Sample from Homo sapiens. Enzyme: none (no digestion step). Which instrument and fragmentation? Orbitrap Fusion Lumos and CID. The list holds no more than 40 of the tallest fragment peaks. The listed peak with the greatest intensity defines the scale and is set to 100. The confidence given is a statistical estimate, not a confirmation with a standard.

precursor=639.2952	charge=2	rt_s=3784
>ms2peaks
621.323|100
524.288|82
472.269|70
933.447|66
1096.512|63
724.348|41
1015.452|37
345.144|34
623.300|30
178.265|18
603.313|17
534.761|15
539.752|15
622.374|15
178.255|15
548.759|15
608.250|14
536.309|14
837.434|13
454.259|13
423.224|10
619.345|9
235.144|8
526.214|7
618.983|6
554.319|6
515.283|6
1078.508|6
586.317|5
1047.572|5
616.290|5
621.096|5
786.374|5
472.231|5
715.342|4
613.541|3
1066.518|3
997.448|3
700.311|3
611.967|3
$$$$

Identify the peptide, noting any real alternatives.
* VYSDLHAFYY | 0.99

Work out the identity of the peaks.
a2 235.144, y2 345.144, b9-H2O++ 539.752, b9++ 548.759, y5 700.311, b6 715.342, b7 786.374, b8 933.447, y8-H2O 997.448, y8 1015.452, b9-H2O 1078.508, b9 1096.512

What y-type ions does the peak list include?
y2, y5 and y8.

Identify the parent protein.
Glycoprotein endo-alpha-1,2-mannosidase-like protein (MANEAL, Q5VSG8), residues 101 to 110.